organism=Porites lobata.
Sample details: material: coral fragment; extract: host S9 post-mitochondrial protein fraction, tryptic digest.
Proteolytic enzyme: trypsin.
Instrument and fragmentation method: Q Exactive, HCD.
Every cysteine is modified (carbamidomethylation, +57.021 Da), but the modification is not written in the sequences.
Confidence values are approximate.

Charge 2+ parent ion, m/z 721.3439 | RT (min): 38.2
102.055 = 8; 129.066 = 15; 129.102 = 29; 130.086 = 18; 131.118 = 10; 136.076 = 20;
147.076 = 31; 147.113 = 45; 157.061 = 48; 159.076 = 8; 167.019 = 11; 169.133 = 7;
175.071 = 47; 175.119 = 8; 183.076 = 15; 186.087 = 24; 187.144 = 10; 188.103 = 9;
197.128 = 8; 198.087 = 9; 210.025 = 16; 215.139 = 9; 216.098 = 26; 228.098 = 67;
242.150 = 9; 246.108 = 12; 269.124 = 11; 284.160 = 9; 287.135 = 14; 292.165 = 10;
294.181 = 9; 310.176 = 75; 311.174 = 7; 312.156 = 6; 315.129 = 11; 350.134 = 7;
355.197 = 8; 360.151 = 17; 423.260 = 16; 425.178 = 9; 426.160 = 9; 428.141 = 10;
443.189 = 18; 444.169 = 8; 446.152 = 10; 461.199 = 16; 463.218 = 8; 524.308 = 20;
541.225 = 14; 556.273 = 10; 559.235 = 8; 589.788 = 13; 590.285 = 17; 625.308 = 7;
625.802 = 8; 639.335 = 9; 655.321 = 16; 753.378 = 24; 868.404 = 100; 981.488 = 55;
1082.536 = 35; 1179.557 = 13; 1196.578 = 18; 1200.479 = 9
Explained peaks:
| m/z | ion |
|---|---|
| 147.113 | y1+ |
| 310.176 | y2+ |
| 423.260 | y3+ |
| 524.308 | y4+ |
| 639.335 | y5+ |
| 753.378 | y6+ |
| 868.404 | y7+ |
| 981.488 | y8+ |
| 1082.536 | y9+ |
| 1196.578 | y10+ |
| 175.071 | b2+ |
| 246.108 | b3+ |
| 360.151 | b4+ |
| 461.199 | b5+ |
| 129.102 | y1-H2O+ |
| 130.086 | y1-NH3+ |
| 292.165 | y2-H2O+ |
| 1179.557 | y10-NH3+ |
| 589.788 | y10-H2O++ |
| 590.285 | y10-NH3++ |
| 625.308 | y11-H2O++ |
| 625.802 | y11-NH3++ |
| 157.061 | b2-H2O+ |
| 228.098 | b3-H2O+ |
| 443.189 | b5-H2O+ |
| 444.169 | b5-NH3+ |
| 556.273 | b6-H2O+ |
| 147.076 | a2+ |
| 159.076 | internal-SA |
| 186.087 | internal-AN |
| 187.144 | internal-TI-CO |
| 188.103 | internal-NT-CO |
| 197.128 | internal-TI-H2O |
| 198.087 | internal-NT-H2O |
| 215.139 | internal-TI |
| 216.098 | internal-NT |
| 269.124 | internal-ANT-H2O |
| 287.135 | internal-ANT |
| 446.152 | internal-DNDT |
| 136.076 | imm Y |
Putative peptide: SSANTIDNDTIYK, high
Monoisotopic mass: 1440.6733 Da
Error: -0.0 ppm
Explained intensity: 80%
Backbone bonds with an ion: 11 of 12
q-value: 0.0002
Order taken from the database: none